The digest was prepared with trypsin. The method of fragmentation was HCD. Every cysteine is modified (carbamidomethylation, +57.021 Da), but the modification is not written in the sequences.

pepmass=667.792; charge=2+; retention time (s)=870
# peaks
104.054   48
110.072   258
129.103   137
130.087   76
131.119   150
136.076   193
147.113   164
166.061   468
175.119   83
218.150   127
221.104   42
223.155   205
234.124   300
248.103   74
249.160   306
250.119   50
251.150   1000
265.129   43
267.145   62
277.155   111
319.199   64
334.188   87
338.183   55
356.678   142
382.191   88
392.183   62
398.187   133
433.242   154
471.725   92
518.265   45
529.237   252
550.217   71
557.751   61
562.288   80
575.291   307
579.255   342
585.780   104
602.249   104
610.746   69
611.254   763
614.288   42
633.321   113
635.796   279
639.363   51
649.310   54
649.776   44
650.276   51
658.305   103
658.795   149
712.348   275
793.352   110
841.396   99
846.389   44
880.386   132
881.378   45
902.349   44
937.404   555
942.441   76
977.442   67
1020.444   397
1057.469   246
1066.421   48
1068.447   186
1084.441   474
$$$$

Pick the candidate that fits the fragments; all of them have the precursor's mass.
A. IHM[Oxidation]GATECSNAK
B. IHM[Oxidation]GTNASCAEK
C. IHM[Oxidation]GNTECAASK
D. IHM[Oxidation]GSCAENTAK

The peptide is IHM[Oxidation]GSCAENTAK (D).

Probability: 90%
Ion assignments: 251.150 [b2], 611.254 [y11^2], 937.404 [y9], 1084.441 [y10], 1020.444 [y10-CH4SO], 579.255 [y11-CH4SO^2], 635.796 [precursor-CH4SO^2], 110.072 [Imm-H], 223.155 [a2], 147.113 [y1], 433.242 [y4], 658.795 [precursor-H2O^2], 129.103 [y1-H2O], 398.187 [b3], 880.386 [y8], 218.150 [y2], 633.321 [y6], 793.352 [y7], 602.249 [y11-H2O^2], 334.188 [b3-CH4SO], 562.288 [y5], 130.087 [y1-NH3], 550.217 [b10-H2O^2], 319.199 [y3], 1066.421 [y10-H2O], 104.054 [Imm-M], 902.349 [b8]
Probable second peptide in the scan: YIDTEHGGSQAR (2+), giving 175.119 [y1], 277.155 [b2], 392.183 [b3], 518.265 [y5], 575.291 [y6], 712.348 [y7], 841.396 [y8], 942.441 [y9], 1057.469 [y10]